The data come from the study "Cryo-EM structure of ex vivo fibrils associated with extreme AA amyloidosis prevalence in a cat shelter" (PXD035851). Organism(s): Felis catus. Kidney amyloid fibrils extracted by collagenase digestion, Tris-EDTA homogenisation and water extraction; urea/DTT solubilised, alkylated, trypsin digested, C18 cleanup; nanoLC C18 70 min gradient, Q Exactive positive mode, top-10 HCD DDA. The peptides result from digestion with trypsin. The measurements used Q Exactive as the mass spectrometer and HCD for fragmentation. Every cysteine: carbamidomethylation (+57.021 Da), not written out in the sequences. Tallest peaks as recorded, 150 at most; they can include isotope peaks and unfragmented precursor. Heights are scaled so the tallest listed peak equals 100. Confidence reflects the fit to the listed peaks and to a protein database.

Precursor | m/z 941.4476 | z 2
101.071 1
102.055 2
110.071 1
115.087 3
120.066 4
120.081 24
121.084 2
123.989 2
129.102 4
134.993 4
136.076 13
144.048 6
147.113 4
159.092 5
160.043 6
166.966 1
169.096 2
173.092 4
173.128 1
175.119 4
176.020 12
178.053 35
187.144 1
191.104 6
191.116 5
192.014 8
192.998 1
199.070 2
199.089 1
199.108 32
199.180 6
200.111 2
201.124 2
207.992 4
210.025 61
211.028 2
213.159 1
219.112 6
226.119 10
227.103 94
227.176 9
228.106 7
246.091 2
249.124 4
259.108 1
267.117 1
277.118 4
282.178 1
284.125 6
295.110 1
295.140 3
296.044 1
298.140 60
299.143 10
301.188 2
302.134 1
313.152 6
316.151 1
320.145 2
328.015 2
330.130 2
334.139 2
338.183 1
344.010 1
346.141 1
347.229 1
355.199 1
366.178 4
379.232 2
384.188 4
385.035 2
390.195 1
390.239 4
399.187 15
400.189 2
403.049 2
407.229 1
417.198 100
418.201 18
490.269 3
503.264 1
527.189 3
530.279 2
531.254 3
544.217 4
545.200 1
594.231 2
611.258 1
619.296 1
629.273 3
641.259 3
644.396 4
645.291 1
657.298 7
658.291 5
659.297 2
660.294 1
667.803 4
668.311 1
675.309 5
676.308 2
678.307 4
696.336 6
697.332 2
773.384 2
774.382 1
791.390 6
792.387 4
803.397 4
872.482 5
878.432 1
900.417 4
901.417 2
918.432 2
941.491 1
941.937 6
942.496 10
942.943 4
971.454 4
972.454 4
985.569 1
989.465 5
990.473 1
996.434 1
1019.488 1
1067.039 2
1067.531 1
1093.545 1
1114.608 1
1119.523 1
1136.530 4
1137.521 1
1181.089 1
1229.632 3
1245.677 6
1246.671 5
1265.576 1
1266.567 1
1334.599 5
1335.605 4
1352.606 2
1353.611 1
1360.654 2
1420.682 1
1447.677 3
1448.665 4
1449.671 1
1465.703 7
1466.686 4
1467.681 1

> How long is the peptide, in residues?
Residues: 17.

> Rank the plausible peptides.
#1 EFGNNLKDAFESIPEAT (confident)

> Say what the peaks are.
417.198 y4 | 298.140 int(PEA) | 120.081 imm(F) | 418.201 y4 M+1 | 399.187 y4-H2O | 299.143 int(PEA) M+1 | 1465.703 b13 | 657.298 b6-H2O | 191.104 y2 | 1334.599 b12-H2O | 658.291 b6-NH3 | 989.465 b9 | 675.309 b6 | 120.066 y1 | 544.217 b5-H2O | 1136.530 b10 | 1335.605 b12-H2O M+1 | 803.397 b7 | 667.803 b12-H2O^2+ | 249.124 a2 | 1448.665 b13-NH3 | 173.092 y2-H2O | 971.454 b9-H2O | 972.454 b9-H2O M+1 | 900.417 b8-H2O | 277.118 b2 | 1447.677 b13-H2O | 659.297 b6-NH3 M+1 | 1352.606 b12 | 918.432 b8 | 676.308 b6 M+1 | 400.189 y4-H2O M+1 | 102.055 a1 | 320.145 y3 | 530.279 y5 | 121.084 imm(F) M+1 | 901.417 b8-H2O M+1 | 334.139 b3 | 302.134 y3-H2O | 545.200 b5-NH3 | 259.108 b2-H2O | 1119.523 b10-NH3 | 990.473 b9 M+1 | 668.311 b12-H2O^2+ M+1 | 1353.611 b12 M+1 | 1449.671 b13-NH3 M+1 | 1265.576 b11

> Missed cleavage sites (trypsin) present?
1, on the C-terminal side of K7.

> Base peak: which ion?
The ion observed at m/z 417.198 is y4. It represents the last 4 residues (PEAT), charge 1+.